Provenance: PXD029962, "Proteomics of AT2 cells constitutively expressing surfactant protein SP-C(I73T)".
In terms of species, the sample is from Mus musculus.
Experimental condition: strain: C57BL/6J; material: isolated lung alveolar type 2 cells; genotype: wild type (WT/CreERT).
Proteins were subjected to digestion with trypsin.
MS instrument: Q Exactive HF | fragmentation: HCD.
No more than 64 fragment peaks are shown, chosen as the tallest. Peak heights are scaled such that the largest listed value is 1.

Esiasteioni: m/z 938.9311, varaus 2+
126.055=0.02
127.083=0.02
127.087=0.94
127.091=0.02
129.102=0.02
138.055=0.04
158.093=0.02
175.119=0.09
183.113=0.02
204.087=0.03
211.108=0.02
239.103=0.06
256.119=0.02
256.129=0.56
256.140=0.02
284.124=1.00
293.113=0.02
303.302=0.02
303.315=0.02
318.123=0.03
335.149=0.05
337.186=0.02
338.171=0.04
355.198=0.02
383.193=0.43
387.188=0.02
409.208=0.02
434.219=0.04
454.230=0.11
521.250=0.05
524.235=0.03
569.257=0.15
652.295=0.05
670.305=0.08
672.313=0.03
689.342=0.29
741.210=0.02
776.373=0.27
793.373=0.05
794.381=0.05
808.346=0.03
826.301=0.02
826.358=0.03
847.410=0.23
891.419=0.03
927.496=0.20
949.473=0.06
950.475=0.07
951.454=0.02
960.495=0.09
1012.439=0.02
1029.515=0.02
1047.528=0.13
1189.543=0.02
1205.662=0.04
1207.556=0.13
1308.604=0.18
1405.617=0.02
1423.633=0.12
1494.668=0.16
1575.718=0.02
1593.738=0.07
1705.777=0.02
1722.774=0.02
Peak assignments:
b2	284.124
a1	127.087
a2	256.129
b3	383.193
y6	689.342
y7	776.373
y8	847.410
y12	1308.604
y14	1494.668
b5	569.257
y11	1207.556
y10	1047.528
y13	1423.633
b4	454.230
y1	175.119
y9	960.495
b6	670.305
y15	1593.738
y2	335.149
b6-H2O	652.295
y4	521.250
y3	434.219
y6-NH3	672.313
y2-NH3	318.123
a3	355.198
y10-H2O	1029.515
y11-H2O	1189.543
y16	1722.774
b9-H2O	1012.439
y13-H2O	1405.617
y15-H2O	1575.718
VADT internal	387.188
y1-NH3	158.093
Candidate sequences: {"[Carbamidomethyl]-PEVADTC[Carbamidomethyl]SLASPASVC[Carbamidomethyl]R": "85%"}
PTMs: carbamidomethylation on the N-terminus, carbamidomethylation on C7 and carbamidomethylation on C16; Chemical formula: C75H125N23O29S2; Precursor mass error: +1.1 ppm; Intensity explained: 84%; Measured neutral mass: 1875.848 Da; Order taken from the database: P12-A13